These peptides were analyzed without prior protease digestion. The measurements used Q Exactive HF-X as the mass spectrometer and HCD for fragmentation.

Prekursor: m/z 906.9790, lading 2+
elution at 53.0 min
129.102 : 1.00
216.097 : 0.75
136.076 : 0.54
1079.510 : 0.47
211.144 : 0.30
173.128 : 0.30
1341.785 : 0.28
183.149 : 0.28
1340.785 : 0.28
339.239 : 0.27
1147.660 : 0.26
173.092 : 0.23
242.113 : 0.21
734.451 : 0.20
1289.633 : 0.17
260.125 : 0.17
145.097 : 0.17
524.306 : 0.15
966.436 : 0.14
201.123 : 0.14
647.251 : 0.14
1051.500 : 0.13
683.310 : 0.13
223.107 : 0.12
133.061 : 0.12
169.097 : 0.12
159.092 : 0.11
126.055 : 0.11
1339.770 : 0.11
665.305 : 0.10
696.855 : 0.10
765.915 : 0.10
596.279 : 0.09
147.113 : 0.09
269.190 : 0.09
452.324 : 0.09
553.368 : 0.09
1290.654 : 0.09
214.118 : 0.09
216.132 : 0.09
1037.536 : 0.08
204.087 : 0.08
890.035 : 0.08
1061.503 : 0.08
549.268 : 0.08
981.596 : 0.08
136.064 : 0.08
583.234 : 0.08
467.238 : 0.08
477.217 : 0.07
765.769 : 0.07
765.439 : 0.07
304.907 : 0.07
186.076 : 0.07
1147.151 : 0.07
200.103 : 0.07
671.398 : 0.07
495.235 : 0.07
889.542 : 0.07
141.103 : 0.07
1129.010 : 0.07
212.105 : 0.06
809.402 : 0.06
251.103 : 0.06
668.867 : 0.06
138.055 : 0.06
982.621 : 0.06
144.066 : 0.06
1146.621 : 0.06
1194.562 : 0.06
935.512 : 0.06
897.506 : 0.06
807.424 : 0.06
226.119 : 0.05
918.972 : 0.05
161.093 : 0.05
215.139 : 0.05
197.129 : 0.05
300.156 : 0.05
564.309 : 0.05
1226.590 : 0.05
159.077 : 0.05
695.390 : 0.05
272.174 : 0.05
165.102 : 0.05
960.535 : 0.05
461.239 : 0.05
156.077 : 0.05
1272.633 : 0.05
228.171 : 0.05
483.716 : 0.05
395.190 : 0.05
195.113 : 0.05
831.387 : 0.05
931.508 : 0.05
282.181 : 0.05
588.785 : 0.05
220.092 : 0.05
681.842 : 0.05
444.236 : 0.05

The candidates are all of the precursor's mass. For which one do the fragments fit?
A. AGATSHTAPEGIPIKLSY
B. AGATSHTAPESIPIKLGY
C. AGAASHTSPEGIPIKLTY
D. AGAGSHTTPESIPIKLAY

Result: C, AGAASHTSPEGIPIKLTY.

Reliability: almost certain, 99%
Ions assigned:
136.076,imm(Y)
1079.510,b_12
339.239,PIK internal
734.451,y_6
1289.633,b_14
524.306,y_4
966.436,b_11
683.310,b_8
665.305,b_8-H2O
765.915,b_16²⁺
596.279,b_7
452.324,IPIK internal
553.368,PIKLT internal
1061.503,b_12-H2O
467.238,a_6
477.217,b_6-H2O
200.103,b_3
495.235,b_6
807.424,y_15²⁺
300.156,EGI internal
483.716,b_11²⁺
588.785,b_13²⁺